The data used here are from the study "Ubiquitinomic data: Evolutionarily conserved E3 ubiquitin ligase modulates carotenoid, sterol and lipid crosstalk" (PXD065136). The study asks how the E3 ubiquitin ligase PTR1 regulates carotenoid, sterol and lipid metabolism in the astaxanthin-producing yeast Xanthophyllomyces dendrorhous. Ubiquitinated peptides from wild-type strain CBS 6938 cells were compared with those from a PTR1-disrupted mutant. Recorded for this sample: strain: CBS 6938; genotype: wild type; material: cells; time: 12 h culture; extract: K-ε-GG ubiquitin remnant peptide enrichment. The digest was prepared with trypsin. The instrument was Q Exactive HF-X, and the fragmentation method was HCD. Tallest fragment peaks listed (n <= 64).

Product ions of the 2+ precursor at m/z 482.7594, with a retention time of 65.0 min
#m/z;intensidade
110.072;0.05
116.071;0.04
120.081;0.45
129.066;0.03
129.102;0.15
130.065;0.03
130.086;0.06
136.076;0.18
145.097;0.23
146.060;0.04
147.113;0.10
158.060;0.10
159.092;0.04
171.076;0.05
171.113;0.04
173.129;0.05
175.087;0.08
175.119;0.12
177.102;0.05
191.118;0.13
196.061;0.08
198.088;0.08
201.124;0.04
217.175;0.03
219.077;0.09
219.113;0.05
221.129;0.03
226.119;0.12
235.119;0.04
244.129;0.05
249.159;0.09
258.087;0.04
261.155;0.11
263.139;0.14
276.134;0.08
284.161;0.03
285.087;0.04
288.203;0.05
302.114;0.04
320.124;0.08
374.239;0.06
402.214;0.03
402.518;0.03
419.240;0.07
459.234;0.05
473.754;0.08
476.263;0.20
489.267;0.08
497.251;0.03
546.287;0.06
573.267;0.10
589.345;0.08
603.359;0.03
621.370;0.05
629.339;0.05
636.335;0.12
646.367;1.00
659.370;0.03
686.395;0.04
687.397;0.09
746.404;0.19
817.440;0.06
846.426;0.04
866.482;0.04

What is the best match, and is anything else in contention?
FASLEELR
Chance of being right: 0.99
Runners-up: nothing close

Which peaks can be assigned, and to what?
175.119 is y1, 288.203 is y2, 546.287 is y4, 659.370 is y5, 746.404 is y6, 817.440 is y7, 219.113 is b2, 191.118 is a2, 473.754 is parent-H2O²⁺, 120.081 is imm(F)